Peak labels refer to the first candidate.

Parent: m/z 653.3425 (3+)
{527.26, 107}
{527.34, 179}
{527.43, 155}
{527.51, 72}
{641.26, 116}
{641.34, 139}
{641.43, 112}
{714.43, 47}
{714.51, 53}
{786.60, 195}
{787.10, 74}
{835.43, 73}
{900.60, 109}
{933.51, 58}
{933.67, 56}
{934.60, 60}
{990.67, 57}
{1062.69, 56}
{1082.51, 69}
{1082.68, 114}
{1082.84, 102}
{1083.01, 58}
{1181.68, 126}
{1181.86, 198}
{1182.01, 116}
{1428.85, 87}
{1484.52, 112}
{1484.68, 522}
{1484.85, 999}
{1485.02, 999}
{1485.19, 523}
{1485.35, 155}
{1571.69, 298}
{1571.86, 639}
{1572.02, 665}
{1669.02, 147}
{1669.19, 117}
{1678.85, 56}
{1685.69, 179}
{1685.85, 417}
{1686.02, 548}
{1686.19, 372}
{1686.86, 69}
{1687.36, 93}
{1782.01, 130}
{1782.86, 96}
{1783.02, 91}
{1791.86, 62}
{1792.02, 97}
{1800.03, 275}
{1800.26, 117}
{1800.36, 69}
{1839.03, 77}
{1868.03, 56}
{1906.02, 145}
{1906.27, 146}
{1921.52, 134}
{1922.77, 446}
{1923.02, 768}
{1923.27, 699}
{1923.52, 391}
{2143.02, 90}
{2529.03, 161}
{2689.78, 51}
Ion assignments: {"y_5": 527.34, "y_10": 1082.68, "y_11": 1181.86, "y_13^2+": 714.51, "y_14": 1484.85, "y_15": 1572.02, "y_15^2+": 786.60, "y_16": 1686.02, "y_17": 1800.03, "y_17^2+": 900.60, "y_16-NH3": 1669.02, "y_17-H2O": 1782.01, "y_18-H2O": 1839.03, "y_17-H2O M+1": 1782.86}
What it could be: {"TGNNSGMDVSNLLKPALAR": 0.90}
Mass error: +0.3 ppm | Intensity explained: 28% | Stretches of unproven order: T1-G2, M7-D8, S10-K14, P15-R19

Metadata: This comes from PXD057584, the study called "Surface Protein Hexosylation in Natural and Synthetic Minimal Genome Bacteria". Species in the dataset: Mycoplasmoides genitalium G37 and Mycoplasma mycoides subsp. capri str. GM12. Sample conditions: strain: JCVI-Syn3A; material: membrane-enriched cell fraction; genotype: synthetic minimal genome; medium: SP4 medium with 3 mg/mL maltose; time: stationary phase; extract: trypsin/Lys-C digest, C18 cleanup. Enzymatic digestion was performed using trypsin. These spectra were measured on LTQ Orbitrap Velos Pro. Fragments were measured at unit resolution, so match them within 0.5 m/z.